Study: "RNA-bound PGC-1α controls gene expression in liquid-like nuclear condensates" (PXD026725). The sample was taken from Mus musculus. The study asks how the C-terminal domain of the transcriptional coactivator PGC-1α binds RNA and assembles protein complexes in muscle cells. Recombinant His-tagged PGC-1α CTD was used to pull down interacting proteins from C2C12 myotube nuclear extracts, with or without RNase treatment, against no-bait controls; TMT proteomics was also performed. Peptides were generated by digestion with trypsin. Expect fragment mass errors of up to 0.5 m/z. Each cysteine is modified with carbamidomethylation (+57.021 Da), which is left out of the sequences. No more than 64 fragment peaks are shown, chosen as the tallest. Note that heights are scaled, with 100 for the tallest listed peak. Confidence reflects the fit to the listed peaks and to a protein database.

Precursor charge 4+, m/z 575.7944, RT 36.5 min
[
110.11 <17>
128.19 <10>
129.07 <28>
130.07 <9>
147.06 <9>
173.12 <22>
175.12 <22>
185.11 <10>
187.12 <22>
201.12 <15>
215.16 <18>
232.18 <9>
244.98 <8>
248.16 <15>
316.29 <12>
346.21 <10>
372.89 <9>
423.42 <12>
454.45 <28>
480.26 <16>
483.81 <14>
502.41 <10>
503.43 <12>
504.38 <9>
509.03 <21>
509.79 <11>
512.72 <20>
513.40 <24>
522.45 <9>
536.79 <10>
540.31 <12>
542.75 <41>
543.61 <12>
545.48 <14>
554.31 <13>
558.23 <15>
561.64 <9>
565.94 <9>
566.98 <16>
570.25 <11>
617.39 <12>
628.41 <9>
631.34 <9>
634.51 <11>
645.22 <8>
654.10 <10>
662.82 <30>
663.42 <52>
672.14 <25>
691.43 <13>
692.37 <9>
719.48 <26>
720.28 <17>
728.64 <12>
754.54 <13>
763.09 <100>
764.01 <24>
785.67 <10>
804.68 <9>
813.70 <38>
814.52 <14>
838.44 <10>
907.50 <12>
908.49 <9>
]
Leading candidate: TLHQHLDLSSSDKFHELHR
Estimated probability: 0.99
PTMs: none
Formula: C100H154N32O31
Theoretical neutral mass: 2299.1458 Da
Precursor error: +1.2 ppm
Cleavages seen: 11 of 18
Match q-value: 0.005
Taxon: Mus musculus
Cleavage: one end was not made by the enzyme
Order taken from the database: T1-L2, H3-Q4, L6-D7, S11-K13, E16-H18
Labelled peaks: 110.11 -> immonium H; 175.12 -> y1; 187.12 -> a2; 215.16 -> b2; 423.42 -> b7++; 480.26 -> b4; 554.31 -> y4; 566.98 -> b10++; 617.39 -> b5; 628.41 -> y10++; 662.82 -> y11-H2O++; 672.14 -> y11++; 691.43 -> y5; 728.64 -> y12++; 838.44 -> y6